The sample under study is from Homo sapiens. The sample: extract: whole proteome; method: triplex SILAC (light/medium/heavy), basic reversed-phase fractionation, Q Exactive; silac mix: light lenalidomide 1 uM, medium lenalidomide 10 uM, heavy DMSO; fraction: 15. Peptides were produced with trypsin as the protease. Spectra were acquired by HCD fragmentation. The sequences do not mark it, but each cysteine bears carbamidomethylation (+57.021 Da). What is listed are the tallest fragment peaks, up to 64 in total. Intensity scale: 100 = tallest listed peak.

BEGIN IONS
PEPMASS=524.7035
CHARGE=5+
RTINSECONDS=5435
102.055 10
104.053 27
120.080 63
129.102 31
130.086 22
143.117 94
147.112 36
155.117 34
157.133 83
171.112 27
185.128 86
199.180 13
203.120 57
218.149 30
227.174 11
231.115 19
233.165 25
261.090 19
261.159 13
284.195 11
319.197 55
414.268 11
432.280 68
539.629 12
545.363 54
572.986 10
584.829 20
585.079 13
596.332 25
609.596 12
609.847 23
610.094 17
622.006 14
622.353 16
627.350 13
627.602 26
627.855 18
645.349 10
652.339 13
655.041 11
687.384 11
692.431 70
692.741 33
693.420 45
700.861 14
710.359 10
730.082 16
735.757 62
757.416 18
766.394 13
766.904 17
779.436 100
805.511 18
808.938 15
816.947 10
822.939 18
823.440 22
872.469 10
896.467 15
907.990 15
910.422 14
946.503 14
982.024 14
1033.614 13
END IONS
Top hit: IAVMELFRPKGESKDLLFILTAK
Estimated confidence: 99%
PTMs: none | Formula: C122H203N29O32S | Calculated monoisotopic mass: 2618.4870 Da | Share of listed intensity explained: 69% | From protein: DNA damage-binding protein 1 (DDB1, Q16531) | Protein positions: 61-83 | Observed mass: 2618.481 Da
What each peak is:
779.436  y20³⁺
143.117  AV-CO internal
185.128  b2
157.133  a2
692.431  y6
432.280  y4
120.080  Imm-F
735.757  y19³⁺
203.120  VM-CO internal
319.197  y3
545.363  y5
147.112  y1
692.741  y18³⁺
129.102  y1-H2O
218.149  y2
171.112  AV internal
104.053  Imm-M
233.165  LF-CO internal
130.086  y1-NH3
584.829  b10-NH3²⁺
261.090  ME internal
231.115  VM internal
805.511  y7
730.082  b19³⁺
907.990  b16²⁺
261.159  LF internal
199.180  LL-CO internal
284.195  b3
655.041  y17³⁺
414.268  y4-H2O
227.174  LL internal
102.055  Imm-E